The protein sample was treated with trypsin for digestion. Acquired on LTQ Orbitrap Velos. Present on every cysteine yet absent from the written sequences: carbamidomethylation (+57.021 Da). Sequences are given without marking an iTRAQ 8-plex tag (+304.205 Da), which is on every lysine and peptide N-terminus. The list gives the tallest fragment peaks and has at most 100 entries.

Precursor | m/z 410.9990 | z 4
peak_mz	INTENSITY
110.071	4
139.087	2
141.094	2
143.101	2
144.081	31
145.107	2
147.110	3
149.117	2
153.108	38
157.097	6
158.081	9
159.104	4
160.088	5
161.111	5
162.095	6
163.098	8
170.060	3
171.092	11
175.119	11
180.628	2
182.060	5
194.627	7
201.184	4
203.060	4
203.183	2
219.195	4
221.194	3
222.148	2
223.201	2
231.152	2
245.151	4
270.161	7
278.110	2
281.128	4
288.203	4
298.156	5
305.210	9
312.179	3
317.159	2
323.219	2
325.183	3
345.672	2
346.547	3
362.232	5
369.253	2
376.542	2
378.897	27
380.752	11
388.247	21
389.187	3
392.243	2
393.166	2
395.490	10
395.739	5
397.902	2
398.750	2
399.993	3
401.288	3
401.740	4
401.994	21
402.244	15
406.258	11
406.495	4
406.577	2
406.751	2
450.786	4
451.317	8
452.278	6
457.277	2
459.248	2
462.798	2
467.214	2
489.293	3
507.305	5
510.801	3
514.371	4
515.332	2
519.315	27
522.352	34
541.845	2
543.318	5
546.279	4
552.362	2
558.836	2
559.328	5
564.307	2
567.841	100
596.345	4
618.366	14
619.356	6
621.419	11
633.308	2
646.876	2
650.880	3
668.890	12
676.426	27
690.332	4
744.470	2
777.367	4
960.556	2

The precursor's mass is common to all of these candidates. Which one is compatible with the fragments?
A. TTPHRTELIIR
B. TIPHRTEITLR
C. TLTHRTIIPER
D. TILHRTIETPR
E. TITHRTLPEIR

It's A: TTPHRTELIIR.

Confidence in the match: near certain
What each peak is: imm H at 110.07; y1+ at 175.12; y2+ at 288.20; tag ion at 305.21; y8+++ at 346.55; b7+++ at 376.54; y9+++ at 378.90; y3+ at 401.29; b1+ at 406.26; p-H2O++++ at 406.50; y7++ at 450.79; b2-H2O+ at 489.29; b2+ at 507.31; y8-NH3++ at 510.80; y4+ at 514.37; y8++ at 519.32; y9-H2O++ at 558.84; y9-NH3++ at 559.33; b7++ at 564.31; y9++ at 567.84; y10++ at 618.37; y6+ at 744.47